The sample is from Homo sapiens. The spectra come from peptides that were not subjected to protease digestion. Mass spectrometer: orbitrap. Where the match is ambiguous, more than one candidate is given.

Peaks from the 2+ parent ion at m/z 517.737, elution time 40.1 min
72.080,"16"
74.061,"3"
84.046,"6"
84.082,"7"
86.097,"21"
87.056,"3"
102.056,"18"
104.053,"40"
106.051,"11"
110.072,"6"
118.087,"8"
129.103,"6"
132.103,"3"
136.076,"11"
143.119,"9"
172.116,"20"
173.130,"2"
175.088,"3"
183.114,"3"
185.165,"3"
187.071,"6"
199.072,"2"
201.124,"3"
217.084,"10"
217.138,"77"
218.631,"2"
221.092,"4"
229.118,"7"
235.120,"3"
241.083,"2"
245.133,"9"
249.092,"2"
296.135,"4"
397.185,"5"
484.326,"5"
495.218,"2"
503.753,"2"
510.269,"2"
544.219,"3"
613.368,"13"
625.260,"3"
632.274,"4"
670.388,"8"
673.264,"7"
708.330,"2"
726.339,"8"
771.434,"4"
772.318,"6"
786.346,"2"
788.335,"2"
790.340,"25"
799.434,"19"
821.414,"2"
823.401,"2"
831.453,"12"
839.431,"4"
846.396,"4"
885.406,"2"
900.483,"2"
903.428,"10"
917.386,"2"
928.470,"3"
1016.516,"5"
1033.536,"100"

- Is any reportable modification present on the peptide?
  Yes. Mods: oxidation on M7.

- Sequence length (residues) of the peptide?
  The peptide is 9 residues long.

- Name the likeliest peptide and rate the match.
  1. MLGTHTM[+15.9949]EV (99%)

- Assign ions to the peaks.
  imm. V = 72.080, imm. T = 74.061, imm. E-18 = 84.046, imm. L/I = 86.097, imm. E = 102.056, imm. M = 104.053, imm. H = 110.072, y1 = 118.087, a2 = 217.138, y2-18 = 229.118, b2 = 245.133, int. GTH = 296.135, int. GTHT = 397.185, y4 = 495.218, y5 = 632.274, b7 = 788.335, y7 = 790.340, y8-64 = 839.431, y8-18 = 885.406, y8 = 903.428, b8 = 917.386

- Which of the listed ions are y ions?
  y1, y4, y5, y7 and y8.

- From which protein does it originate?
  Melanocyte protein PMEL (PMEL, P40967), residues 178 to 186.

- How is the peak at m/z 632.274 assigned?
  At m/z 632.274 the ion is y5, which denotes the last 5 residues (HTMEV), charge 1+.